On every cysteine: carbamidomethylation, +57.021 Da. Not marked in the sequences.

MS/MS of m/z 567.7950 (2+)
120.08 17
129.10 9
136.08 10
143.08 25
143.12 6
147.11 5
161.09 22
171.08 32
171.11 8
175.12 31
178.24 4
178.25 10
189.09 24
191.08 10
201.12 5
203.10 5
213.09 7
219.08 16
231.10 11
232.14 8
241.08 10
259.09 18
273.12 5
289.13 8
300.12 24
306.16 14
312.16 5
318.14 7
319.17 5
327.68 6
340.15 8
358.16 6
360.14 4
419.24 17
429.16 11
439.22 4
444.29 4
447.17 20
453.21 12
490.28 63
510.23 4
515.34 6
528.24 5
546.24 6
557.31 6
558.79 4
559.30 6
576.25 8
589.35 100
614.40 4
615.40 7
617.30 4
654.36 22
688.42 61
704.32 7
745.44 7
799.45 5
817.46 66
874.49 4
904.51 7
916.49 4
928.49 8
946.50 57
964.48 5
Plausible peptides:
  STEEVVAIMR 99%
Mods: none; Precursor error: +0.3 ppm; Backbone bonds with an ion: 8 of 9; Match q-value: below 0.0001; Observed mass: 1133.575 Da
Ions assigned: 175.12 (y1 +R) | 306.16 (y2 +M) | 419.24 (y3 +I) | 490.28 (y4 +A) | 589.35 (y5 +V) | 688.42 (y6 +V) | 817.46 (y7 +E) | 946.50 (y8 +E) | 189.09 (b2 +ST) | 447.17 (b4 +EE) | 546.24 (b5 +V) | 289.13 (y2-NH3) | 799.45 (y7-H2O) | 928.49 (y8-H2O) | 171.08 (b2-H2O) | 300.12 (b3-H2O) | 429.16 (b4-H2O) | 528.24 (b5-H2O) | 161.09 (a2) | 558.79 (precursor-H2O(2+)) | 143.12 (VA-CO internal) | 171.11 (VA internal) | 203.10 (TE-CO internal) | 213.09 (TE-H2O internal) | 231.10 (TE internal) | 241.08 (EE-H2O internal) | 259.09 (EE internal) | 340.15 (EEV-H2O internal) | 358.16 (EEV internal) | 360.14 (TEE internal)

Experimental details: The sample was obtained from Moorella thermoacetica ATCC 39073. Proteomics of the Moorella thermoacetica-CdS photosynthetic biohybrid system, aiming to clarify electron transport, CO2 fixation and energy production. The sample: strain: ATCC 39073. Proteins were subjected to digestion with trypsin. Acquisition: HCD on Orbitrap Fusion Lumos.